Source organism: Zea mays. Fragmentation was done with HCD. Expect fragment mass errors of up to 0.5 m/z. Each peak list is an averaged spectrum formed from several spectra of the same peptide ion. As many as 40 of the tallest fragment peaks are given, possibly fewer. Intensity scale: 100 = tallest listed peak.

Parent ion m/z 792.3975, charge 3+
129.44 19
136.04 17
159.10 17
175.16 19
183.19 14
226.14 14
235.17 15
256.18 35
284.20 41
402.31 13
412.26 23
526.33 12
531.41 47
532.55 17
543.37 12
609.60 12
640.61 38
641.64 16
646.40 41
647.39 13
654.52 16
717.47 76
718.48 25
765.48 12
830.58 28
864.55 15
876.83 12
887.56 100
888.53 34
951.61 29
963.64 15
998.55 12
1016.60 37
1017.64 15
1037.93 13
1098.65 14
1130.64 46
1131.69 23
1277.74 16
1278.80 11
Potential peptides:
#1 PWQNKPLSFFNEGLADELNR - 99%
Chemical formula: C108H159N29O32 | Calculated mass: 2374.1706 Da | Cleavages seen: 16 of 19
Explained peaks: 159.10 imm(W), 175.16 y1, 256.18 a2, 284.20 b2, 402.31 y3, 412.26 b3, 526.33 b4, 531.41 y4, 532.55 y4+i, 646.40 y5, 647.39 y5+i, 654.52 b5, 717.47 y6, 718.48 y6+i, 830.58 y7, 864.55 b7, 887.56 y8, 888.53 y8+i, 951.61 b8, 998.55 y9-18, 1016.60 y9, 1017.64 y9+i, 1098.65 b9, 1130.64 y10, 1131.69 y10+i, 1277.74 y11, 1278.80 y11+i